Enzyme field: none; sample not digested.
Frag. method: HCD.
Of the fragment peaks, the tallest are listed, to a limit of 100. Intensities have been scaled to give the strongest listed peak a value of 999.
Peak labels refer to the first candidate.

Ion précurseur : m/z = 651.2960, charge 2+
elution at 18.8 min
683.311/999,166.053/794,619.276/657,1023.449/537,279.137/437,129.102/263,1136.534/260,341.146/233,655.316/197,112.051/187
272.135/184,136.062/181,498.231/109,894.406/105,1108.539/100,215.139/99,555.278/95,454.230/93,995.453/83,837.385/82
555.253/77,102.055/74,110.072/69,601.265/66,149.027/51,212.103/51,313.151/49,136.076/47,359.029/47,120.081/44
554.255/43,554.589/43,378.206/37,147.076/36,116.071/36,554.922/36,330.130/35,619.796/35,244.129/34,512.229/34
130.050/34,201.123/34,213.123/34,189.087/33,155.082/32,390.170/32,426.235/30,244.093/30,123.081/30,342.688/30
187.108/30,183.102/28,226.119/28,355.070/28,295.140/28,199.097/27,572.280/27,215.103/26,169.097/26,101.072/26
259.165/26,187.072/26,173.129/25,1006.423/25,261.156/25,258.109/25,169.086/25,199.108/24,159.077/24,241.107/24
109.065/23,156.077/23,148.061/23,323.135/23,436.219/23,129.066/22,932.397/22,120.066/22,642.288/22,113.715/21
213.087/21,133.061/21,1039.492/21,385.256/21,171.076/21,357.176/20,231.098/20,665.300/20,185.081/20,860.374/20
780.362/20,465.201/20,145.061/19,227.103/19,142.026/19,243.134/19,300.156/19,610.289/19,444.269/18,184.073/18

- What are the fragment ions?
  y1 +M[Oxidation]: 166.05
y2 +L: 279.14
y4 +GE: 465.20
y6 +PG: 619.28
b2 +RD: 272.14
b4 +PE: 498.23
b5 +G: 555.25
b6 +Q: 683.31
b7 +P: 780.36
b8 +G: 837.39
b9 +G: 894.41
b10 +E: 1023.45
b10++: 512.23
b11 +L: 1136.53
y2-CH4SO: 215.14
y3-H2O: 390.17
y6-CH4SO: 555.28
y6-H2O: 601.27
b6-H2O: 665.30
b10-NH3: 1006.42
a6: 655.32
a10: 995.45
a11: 1108.54
precursor-H2O++: 642.29
internal PG: 155.08
internal EG-CO: 159.08
internal EG: 187.07
internal PE-CO: 199.11
internal PGG: 212.10
internal DP: 213.09
internal QP: 226.12
internal PE: 227.10
internal EL: 243.13
internal GGE: 244.09
internal GEL: 300.16
internal PGGE: 341.15
internal GGEL: 357.18
internal PGGEL: 454.23
immonium Q: 101.07
immonium E: 102.06

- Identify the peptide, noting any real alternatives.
  RDPEGQPGGELM[Oxidation] (firm)

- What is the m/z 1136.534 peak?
  The peak at m/z 1136.534 is the ion b11, which here means the first 11 residues (RDPEGQPGGEL), charge 1+.

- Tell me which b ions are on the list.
  b2, b4, b5, b6, b7, b8, b9, b10 and b11.